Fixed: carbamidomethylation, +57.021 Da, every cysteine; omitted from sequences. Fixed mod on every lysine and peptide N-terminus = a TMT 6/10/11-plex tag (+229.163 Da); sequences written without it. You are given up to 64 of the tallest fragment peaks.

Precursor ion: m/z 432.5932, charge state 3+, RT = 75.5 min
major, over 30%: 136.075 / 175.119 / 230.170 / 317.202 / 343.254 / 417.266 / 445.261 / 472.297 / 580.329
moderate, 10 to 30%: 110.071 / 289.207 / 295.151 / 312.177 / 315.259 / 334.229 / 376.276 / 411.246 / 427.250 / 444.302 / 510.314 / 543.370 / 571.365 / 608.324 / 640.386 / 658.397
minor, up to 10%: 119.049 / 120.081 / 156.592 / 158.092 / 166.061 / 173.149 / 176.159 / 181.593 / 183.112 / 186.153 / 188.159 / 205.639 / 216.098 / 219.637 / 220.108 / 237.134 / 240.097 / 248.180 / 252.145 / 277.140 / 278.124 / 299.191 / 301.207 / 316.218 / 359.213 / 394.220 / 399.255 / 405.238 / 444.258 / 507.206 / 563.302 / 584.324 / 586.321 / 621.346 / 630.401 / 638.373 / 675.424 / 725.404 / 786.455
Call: LEVSQVVHR (0.99)
Mods: only the fixed ones; Formula: C54[13C]4H99N16[15N]O16; Theoretical neutral mass: 1294.7560 Da; Neutral mass: 1294.758 Da
Labelled peaks: 472.297 = b2 | 230.170 = cleaved tag | 175.119 = y1 | 343.254 = b1 | 110.071 = imm(H) | 411.246 = y3 | 571.365 = b3 | 444.302 = a2 | 315.259 = a1 | 312.177 = y2 | 510.314 = y4 | 295.151 = y2-NH3 | 640.386 = b4-H2O | 543.370 = a3 | 658.397 = b4 | 621.346 = y5-NH3 | 158.092 = y1-NH3 | 394.220 = y3-NH3 | 638.373 = y5 | 156.592 = y2²⁺ | 630.401 = a4 | 786.455 = b5 | 725.404 = y6

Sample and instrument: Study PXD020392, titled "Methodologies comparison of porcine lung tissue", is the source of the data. This sample is of Sus scrofa domesticus origin. Recorded for this sample: material: lung tissue; tmt mix: control and hydrogen sulfide inhalation lung samples; fraction: fraction 4. The sample was digested using trypsin. The peptide ions were fragmented by HCD; the mass spectrometer was Orbitrap Fusion Lumos.